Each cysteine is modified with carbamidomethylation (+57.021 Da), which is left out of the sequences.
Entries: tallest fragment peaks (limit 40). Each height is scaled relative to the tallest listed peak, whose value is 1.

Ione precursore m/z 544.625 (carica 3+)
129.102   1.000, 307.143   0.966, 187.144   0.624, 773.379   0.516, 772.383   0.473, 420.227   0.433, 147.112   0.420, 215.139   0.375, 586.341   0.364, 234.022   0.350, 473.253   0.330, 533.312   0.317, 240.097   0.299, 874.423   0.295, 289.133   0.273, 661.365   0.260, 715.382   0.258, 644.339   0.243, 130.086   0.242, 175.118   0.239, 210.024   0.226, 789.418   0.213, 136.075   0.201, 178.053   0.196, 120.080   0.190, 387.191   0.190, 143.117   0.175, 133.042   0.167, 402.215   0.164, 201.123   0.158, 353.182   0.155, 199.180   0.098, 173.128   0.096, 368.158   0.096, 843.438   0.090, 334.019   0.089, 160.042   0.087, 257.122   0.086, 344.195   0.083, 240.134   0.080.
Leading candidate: CKLALEQQQLICK
Assignment confidence: 99%
Calculated mass: 1630.8535 Da | Cleavages seen: 11 of 12 | Protein: Calcium homeostasis endoplasmic reticulum protein (CHERP, Q8IWX8) | Location: 58-70 | Protein's organism: Homo sapiens | Measured neutral mass: 1630.853 Da
Matched peaks: 147.112 y1, 307.143 y2, 420.227 y3, 533.312 y4, 661.365 y5, 789.418 y6, 289.133 b2, 402.215 b3, 473.253 b4, 586.341 b5, 715.382 b6, 843.438 b7, 129.102 y1-H2O, 130.086 y1-NH3, 644.339 y5-NH3, 133.042 a1, 257.122 QQ internal

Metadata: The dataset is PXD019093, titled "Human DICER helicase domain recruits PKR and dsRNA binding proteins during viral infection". Sampled organism(s): Homo sapiens. The study asks how the RNase DICER takes part in the antiviral response of human cells. It maps the DICER interactome by anti-HA immunoprecipitation and mass spectrometry in DICER-knockout HEK293T cells complemented with FLAG-HA-tagged DICER. These cells were mock-infected or infected with Sindbis virus or Semliki forest virus, and anti-MYC immunoprecipitation served as the control. The mass spectrometer was Q Exactive.